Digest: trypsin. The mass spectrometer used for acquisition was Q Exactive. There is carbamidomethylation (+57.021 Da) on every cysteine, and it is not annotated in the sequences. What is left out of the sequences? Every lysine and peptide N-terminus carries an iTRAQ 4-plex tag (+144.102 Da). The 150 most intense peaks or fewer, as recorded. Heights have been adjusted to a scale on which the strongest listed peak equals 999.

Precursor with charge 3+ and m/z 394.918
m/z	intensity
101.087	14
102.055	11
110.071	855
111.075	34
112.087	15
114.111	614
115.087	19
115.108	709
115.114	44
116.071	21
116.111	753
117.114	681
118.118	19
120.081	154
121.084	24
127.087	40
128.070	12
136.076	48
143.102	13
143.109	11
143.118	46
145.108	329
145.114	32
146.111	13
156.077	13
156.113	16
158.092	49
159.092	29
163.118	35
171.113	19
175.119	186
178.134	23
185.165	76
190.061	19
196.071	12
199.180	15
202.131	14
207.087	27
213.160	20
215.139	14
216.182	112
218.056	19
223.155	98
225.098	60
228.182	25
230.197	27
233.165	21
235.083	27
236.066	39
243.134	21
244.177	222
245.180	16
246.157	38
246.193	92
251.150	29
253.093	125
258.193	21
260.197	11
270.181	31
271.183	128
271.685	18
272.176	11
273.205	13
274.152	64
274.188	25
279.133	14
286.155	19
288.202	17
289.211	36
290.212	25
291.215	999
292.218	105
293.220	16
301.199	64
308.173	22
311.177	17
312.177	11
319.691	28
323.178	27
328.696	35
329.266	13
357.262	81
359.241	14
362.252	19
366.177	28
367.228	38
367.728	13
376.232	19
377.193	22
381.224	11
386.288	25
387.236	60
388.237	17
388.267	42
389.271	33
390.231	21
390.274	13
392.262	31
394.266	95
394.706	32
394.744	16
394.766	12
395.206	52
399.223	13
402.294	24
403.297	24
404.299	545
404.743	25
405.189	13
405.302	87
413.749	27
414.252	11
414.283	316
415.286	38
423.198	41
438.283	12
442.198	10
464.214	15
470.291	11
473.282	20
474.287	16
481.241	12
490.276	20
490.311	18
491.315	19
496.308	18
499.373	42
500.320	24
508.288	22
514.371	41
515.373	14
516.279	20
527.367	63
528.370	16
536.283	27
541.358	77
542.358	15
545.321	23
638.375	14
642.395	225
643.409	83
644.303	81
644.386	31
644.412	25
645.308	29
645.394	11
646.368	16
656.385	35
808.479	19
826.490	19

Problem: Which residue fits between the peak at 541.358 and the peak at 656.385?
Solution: Delta = 115.027; match: aspartate (D) (residue mass 115.027).

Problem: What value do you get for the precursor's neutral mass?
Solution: 1181.732 Da, obtained as 3 × (m/z − 1.00728).

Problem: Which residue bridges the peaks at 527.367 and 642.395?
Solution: Measured gap 115.028 versus residue mass 115.027: a match to aspartate (D).

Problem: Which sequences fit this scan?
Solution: {"VIGIDHIK": "99%"}

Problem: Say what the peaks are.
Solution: 110.071 = imm H, 111.075 = imm H isotope, 114.111 = reporter, 115.108 = reporter, 115.114 = reporter, 116.111 = reporter, 117.114 = reporter, 118.118 = reporter isotope, 143.118 = internal-IG-CO, 145.108 = whole tag, 146.111 = whole tag isotope, 171.113 = internal-IG, 216.182 = a1, 223.155 = internal-HI-CO, 225.098 = internal-DH-CO, 244.177 = b1, 245.180 = b1 isotope, 251.150 = internal-HI, 253.093 = internal-DH, 271.183 = y3²⁺, 271.685 = y3²⁺ isotope, 273.205 = y1-H2O, 274.188 = y1-NH3, 291.215 = y1, 292.218 = y1 isotope, 293.220 = y1 2nd isotope, 319.691 = y4-H2O²⁺, 328.696 = y4²⁺, 329.266 = a2, 357.262 = b2, 366.177 = internal-IDH, 376.232 = y5-H2O²⁺, 381.224 = b6-H2O²⁺, 386.288 = a3, 390.231 = b6²⁺, 399.223 = internal-IGID, 404.299 = y2, 404.743 = y6-H2O²⁺, 405.302 = y2 isotope, 413.749 = y6²⁺, 414.252 = y6²⁺ isotope, 414.283 = b3, 415.286 = b3 isotope, 423.198 = internal-GIDH, 470.291 = y7²⁺, 499.373 = a4, 527.367 = b4, 528.370 = b4 isotope, 541.358 = y3, 542.358 = y3 isotope, 638.375 = y4-H2O, 642.395 = b5, 656.385 = y4, 808.479 = y6-H2O, 826.490 = y6

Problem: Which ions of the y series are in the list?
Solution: y1, y2, y3, y4, y6 and y7.